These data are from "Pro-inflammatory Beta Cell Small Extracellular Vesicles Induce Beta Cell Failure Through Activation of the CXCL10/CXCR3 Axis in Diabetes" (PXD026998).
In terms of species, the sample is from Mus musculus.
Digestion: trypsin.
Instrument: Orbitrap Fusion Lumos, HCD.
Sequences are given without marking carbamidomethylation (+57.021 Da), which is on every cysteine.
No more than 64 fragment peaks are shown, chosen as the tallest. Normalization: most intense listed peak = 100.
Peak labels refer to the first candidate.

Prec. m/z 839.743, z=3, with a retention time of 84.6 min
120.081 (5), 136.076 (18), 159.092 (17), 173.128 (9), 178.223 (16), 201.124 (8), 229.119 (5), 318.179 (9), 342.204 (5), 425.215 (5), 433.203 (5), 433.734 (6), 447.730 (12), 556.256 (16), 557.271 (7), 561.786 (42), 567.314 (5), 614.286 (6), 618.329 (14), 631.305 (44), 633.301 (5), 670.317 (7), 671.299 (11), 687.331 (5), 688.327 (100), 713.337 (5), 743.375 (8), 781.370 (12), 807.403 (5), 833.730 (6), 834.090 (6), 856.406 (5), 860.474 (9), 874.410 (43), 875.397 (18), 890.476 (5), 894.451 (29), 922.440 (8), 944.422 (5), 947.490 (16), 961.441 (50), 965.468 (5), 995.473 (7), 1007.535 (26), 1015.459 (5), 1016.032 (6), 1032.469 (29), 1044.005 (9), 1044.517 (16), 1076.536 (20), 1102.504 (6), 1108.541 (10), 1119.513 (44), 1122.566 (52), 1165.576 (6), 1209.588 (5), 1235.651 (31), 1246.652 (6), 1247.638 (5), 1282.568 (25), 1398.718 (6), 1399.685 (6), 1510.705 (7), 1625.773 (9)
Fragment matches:
| m/z | ion |
|---|---|
| 688.327 | y7 |
| 1122.566 | b10 |
| 961.441 | y9 |
| 1119.513 | y11 |
| 631.305 | y6 |
| 874.410 | y8 |
| 561.786 | b10²⁺ |
| 1235.651 | b11 |
| 894.451 | b8 |
| 1032.469 | y10 |
| 1007.535 | b9 |
| 1282.568 | y12 |
| 136.076 | Y immonium |
| 159.092 | W immonium |
| 556.256 | b5 |
| 618.329 | b11²⁺ |
| 447.730 | b8²⁺ |
| 781.370 | b7 |
| 671.299 | y7-NH3 |
| 173.128 | a2 |
| 318.179 | y3 |
| 201.124 | b2 |
| 743.375 | b13²⁺ |
| 670.317 | y7-H2O |
| 614.286 | y6-NH3 |
| 1398.718 | b12 |
| 833.730 | precursor-H2O³⁺ |
| 856.406 | y8-H2O |
| 567.314 | PQLID internal |
| 229.119 | ID internal |
| 425.215 | b4 |
| 342.204 | LID internal |
| 1015.459 | y10-NH3 |
| 944.422 | y9-NH3 |
| 433.203 | y4 |
Proposed peptides:
1) SISHMPQLIDIYSASWGPTDNGK: confident
Chemical formula: C111H169N29O36S | Monoisotopic mass: 2516.2006 Da | Matched intensity: 75% | Protein's organism: Mus musculus | Stretches of unproven order: S1-I2, S3-H4, P6-Q7, P18-T19, N21-K23